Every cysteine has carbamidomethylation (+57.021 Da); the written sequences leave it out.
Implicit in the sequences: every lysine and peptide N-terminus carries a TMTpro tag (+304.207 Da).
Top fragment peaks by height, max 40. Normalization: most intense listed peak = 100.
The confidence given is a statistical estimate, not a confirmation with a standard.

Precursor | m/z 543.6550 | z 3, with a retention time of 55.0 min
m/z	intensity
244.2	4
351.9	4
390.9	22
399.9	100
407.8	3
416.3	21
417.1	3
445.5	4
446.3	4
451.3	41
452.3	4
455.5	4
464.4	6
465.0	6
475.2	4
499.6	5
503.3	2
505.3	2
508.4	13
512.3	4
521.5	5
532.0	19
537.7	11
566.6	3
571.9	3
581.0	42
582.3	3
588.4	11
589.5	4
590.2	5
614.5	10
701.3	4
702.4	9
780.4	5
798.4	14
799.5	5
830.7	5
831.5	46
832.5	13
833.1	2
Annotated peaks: y1 +K (451.3), y2 +Y (614.5), y3 +S (701.3), y4 +P (798.4), y4^2 (399.9), y5^2 +E (464.4), y6^2 +N (521.5), b2 +AV (475.2), b3 +I (588.4), b4 +N (702.4), b5 +E (831.5), b5^2 (416.3), b7^2 +PS (508.4), y4-H2O^2 (390.9), b8-H2O^2 (581.0), parent-H2O^3 (537.7), y1 iso1 (452.3), b3 iso1 (589.5), y4 iso1 (799.5), b5 iso1 (832.5)
Shortlist:
#1 AVINEPSYK | 99%
Mods: only the fixed ones
Formula: C62[13C]14H123N13[15N]4O21
Theoretical neutral mass: 1627.9431 Da
Precursor error: +0.1 ppm
Bond coverage: 7 of 8
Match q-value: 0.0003
Source protein: UDP-glucuronosyltransferase 2A3 (Ugt2a3, Q8BWQ1)
Protein positions: 431-439
Taxon: Mus musculus
Neutral mass: 1627.943 Da

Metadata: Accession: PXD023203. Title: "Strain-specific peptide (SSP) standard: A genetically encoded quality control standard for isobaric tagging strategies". organism=Mus musculus. Recorded for this sample: material: liver; mixed channels: liver from 8 mouse strains (129S1/SvImJ, A/J, C57BL/6J, CAST/EiJ, NOD/ShiLtJ, NZO/HlLtJ, PWK/PhJ, WSB/EiJ). Protease used: trypsin. How were the spectra acquired? On Orbitrap Eclipse, using CID. Fragment tolerance: 0.5 m/z.